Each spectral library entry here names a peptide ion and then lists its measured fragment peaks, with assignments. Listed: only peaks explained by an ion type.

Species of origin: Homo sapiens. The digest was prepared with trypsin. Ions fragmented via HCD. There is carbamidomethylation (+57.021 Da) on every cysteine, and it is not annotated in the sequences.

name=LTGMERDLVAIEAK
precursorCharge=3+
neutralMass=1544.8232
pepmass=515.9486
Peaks
102.055/10% = imm(E)
104.053/7% = imm(M)
129.102/43% = y1-H2O
130.086/25% = y1-NH3
147.113/39% = y1
157.134/5% = internal-AI-CO
159.076/5% = internal-TG
185.128/7% = internal-AI
187.144/59% = a2
197.128/6% = b2-H2O
200.139/11% = y2-H2O
201.123/10% = y2-NH3
215.139/28% = b2
218.150/66% = y2
243.133/5% = internal-IE
314.171/5% = internal-AIE
329.182/21% = y3-H2O
347.192/21% = y3
460.275/11% = y4
531.313/23% = y5
535.272/10% = b10-NH3++
572.325/5% = y10++
630.382/6% = y6
637.841/8% = y11++
666.353/100% = y12++
707.872/7% = y13-H2O++
716.876/81% = y13++
803.374/10% = b7
916.461/5% = b8
1086.559/16% = b10
$$$$
Estimated probability: 99%

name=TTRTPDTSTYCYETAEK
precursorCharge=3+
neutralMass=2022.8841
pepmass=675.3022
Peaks
102.055/15% = imm(E)
129.102/100% = y1-H2O
130.086/20% = y1-NH3
133.043/23% = imm(C(cam))
136.076/79% = imm(Y)
147.113/25% = y1
258.146/11% = y2-H2O
276.153/11% = y2
296.108/10% = internal-YC-CO
324.101/15% = internal-YC
347.193/9% = y3
378.187/8% = b7-H2O++
387.196/9% = b7++
448.240/24% = y4
450.689/12% = y7++
460.254/9% = b4
472.227/19% = b9-H2O++
532.226/8% = y8++
577.281/20% = y5
672.332/35% = b6
740.346/59% = y6
773.375/18% = b7
842.393/20% = b8-H2O
860.416/14% = b8
900.374/98% = y7
933.465/12% = a9
943.444/27% = b9-H2O
944.425/9% = b9-NH3
961.445/18% = b9
1063.442/39% = y8
1164.485/16% = y9
$$$$
Estimated probability: 99%